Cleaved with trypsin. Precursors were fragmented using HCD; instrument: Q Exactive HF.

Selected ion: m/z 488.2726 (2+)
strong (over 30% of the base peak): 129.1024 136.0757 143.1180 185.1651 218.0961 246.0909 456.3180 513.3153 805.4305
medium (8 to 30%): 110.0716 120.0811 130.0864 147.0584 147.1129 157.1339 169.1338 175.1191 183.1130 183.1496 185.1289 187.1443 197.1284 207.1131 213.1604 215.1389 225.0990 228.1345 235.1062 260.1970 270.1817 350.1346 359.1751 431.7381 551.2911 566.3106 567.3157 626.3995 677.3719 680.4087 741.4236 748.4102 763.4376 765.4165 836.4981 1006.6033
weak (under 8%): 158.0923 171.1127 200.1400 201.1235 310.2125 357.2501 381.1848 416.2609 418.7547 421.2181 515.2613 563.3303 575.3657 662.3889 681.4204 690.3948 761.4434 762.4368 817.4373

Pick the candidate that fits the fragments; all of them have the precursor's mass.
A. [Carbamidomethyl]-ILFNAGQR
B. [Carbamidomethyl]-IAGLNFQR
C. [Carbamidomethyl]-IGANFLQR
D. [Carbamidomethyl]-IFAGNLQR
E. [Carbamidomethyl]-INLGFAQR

C - [Carbamidomethyl]-IGANFLQR. Looking at matched b and y ions, we get 3 for A, 4 for B, 8 for C, 4 for D and 3 for E.

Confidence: 0.85
Identified fragments:
120.08: imm. F
143.12: a1
158.09: y1-NH3
171.11: b1
175.12: y1
200.14: a2
228.13: b2
416.26: y3
563.33: y4
677.37: y5
748.41: y6
805.43: y7